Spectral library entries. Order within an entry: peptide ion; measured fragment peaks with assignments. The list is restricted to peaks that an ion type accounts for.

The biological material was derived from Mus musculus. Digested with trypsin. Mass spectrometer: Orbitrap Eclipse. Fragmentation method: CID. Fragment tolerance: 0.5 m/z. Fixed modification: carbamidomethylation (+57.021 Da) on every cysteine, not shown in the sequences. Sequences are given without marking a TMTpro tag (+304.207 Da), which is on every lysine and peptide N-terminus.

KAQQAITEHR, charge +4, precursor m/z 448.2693
1. 312.09(7) y2
2. 369.34(17) b1²⁺
3. 405.00(18) b2²⁺
4. 427.64(17) y7²⁺
5. 441.34(8) y3
6. 468.98(46) b3²⁺
7. 533.05(48) b4²⁺
8. 542.33(69) y4
9. 543.19(9) y4 iso1
10. 568.60(100) b5²⁺
11. 655.48(33) y5
12. 656.47(7) y5 iso1
13. 726.49(7) y6
Chance of being right: 0.99